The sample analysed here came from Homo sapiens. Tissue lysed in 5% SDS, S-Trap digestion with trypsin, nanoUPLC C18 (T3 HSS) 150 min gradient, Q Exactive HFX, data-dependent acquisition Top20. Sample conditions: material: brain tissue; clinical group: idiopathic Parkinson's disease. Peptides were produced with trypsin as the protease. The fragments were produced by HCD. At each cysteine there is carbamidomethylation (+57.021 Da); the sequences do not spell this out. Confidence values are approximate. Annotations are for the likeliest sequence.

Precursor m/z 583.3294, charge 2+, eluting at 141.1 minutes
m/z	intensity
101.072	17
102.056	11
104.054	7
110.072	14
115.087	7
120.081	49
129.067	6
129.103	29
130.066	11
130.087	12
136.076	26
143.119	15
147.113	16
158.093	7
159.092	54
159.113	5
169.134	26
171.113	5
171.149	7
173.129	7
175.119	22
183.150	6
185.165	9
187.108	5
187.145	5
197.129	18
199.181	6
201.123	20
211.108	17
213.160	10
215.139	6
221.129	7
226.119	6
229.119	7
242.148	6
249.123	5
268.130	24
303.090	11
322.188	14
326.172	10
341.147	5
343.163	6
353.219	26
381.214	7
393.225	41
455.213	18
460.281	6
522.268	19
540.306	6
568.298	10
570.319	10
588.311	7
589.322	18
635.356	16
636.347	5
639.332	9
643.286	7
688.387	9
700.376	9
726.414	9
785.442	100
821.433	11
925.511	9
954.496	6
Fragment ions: 102.056 imm. E | 129.103 y1-H2O | 130.087 y1-NH3 | 147.113 y1 | 201.123 y2-NH3 | 211.108 b2 | 268.130 b3 | 326.172 PVE internal | 353.219 a4 | 381.214 b4 | 393.225 y7²⁺ | 455.213 PVEE internal | 460.281 y4 | 568.298 PVEEL internal | 589.322 y5 | 639.332 PVEELA internal | 688.387 y6 | 785.442 y7
Candidate: IN[-17.0265]GIPVEELAK
Reliability: 0.75
Could also be: another sequence or form (0.25)
Neutral mass: 1164.644 Da